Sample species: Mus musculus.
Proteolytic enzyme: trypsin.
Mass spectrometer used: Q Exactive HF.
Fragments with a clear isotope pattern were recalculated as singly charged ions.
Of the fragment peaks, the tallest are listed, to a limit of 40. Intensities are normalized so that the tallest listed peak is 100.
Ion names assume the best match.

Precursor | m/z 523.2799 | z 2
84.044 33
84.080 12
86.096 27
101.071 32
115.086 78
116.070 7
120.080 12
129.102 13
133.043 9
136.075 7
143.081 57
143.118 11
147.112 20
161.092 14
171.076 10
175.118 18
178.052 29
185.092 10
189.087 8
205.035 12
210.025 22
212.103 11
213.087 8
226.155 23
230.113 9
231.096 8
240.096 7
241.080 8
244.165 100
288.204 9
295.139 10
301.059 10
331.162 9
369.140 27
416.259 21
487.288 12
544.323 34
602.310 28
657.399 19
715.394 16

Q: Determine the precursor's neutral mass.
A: The m/z less the proton mass (1.00728), all multiplied by 2, is 1044.545 Da.

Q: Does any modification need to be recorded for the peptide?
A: No.

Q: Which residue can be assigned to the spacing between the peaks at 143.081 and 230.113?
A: The spacing of 87.032 matches serine (S), whose residue mass is 87.032.

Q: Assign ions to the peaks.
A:
* 147.112 = y1 +K
* 244.165 = y2 +P
* 487.288 = y5 +SGV
* 602.310 = y6 +D
* 715.394 = y7 +L
* 143.081 = b2 +AA
* 230.113 = b3 +S
* 331.162 = b4 +T
* 129.102 = y1-H2O
* 226.155 = y2-H2O
* 212.103 = b3-H2O
* 115.086 = a2
* 161.092 = int. ST-CO
* 171.076 = int. ST-H2O
* 189.087 = int. ST
* 84.080 = K-NH3 immonium
* 86.096 = L/I immonium

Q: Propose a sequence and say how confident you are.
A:
  AASTLDSGVPK | 99%

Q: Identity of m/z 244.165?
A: The ion at m/z 244.165 is y2, corresponding to the last 2 residues (PK), charge 1+.

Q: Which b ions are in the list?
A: b2, b3 and b4.

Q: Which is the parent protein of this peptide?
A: Immunoglobulin kappa chain variable 9-124 (Igkv9-124, A0A0G2JDR3), residues 72 to 82.

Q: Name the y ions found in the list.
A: y1, y2, y5, y6 and y7.